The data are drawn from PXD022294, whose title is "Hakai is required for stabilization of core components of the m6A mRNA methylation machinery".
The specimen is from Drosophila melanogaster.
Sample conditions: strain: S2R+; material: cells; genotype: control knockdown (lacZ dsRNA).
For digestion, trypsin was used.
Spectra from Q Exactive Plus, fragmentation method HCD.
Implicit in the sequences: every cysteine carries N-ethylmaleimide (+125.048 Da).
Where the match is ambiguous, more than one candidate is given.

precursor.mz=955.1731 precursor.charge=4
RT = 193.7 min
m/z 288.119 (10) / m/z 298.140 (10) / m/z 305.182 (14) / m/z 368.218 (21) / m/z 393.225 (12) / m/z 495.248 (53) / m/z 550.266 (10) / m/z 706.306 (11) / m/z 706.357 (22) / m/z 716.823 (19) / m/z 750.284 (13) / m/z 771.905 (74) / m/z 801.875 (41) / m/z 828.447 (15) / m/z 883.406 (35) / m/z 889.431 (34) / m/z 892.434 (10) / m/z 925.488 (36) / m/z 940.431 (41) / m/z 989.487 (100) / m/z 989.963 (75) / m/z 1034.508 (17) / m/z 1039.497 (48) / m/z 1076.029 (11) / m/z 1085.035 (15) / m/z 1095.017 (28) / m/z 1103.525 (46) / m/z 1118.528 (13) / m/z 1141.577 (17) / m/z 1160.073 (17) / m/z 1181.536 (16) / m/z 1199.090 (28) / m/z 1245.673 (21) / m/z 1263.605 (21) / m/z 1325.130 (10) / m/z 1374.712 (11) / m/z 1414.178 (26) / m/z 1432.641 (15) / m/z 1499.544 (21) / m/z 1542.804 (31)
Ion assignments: 393.225 y3; 889.431 y7; 1181.536 y9; 1432.641 y12; 716.823 y12++; 801.875 y14++; 883.406 y15++; 940.431 y16++; 989.963 y17++; 1039.497 y18++; 1103.525 y19++; 1160.073 y20++; 288.119 b3; 706.306 b7; 1499.544 b14; 1095.017 y19-NH3++
Candidate: TADM[+15.9949]TGLDM[+15.9949]DSAEELQVVNYGIGGHYEPHFDFAR
P(correct): 0.90
PTMs: oxidation on M4 and oxidation on M9
Precursor mass error: -1.0 ppm
Matched intensity: 44%
Bond coverage: 13 of 33
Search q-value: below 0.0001
From protein: procollagen-proline 4-dioxygenase (PH4alphaEFB, Q9VA69)
Location: 412-445